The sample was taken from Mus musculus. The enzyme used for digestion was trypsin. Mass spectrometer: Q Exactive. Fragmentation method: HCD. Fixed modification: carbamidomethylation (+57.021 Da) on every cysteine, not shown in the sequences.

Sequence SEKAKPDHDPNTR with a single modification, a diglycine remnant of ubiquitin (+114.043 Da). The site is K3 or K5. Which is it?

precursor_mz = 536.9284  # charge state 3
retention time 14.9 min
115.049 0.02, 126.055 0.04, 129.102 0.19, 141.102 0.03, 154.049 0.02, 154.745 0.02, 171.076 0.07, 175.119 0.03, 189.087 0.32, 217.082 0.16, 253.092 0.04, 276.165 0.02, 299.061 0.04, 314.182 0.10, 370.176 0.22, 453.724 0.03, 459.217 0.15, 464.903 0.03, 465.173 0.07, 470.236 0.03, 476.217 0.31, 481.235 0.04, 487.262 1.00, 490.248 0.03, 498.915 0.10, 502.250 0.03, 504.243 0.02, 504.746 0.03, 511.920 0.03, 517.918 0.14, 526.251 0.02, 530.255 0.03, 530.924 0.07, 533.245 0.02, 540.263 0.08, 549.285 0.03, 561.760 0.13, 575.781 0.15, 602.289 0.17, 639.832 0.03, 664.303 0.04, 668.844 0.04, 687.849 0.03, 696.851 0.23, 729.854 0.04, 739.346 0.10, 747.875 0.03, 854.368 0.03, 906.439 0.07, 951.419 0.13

The site is K3, and the peptide is written SEK(+114.04)AKPDHDPNTR. The ion evidence from b3+ at 459.217, y9++ at 540.263 and y10++ at 575.781 matches a modified K3 and not a modification on K5.

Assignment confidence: very high
Identified fragments:
487.262: y4+
189.087: a2+
476.217: y8++
696.851: y11++
370.176: y6++
602.289: y5+
217.082: b2+
459.217: b3+
575.781: y10++
561.760: b9++
951.419: y8+
314.182: internal K(+114.04)A
739.346: y6+
540.263: y9++
530.924: parent-H2O+++
465.173: internal PDHD
253.092: internal DH
464.903: y11+++
504.746: b8++ 13C
470.236: y4-NH3+
530.255: b4+
854.368: y7+
175.119: y1+
687.849: y11-H2O++
504.243: b8++
276.165: y2+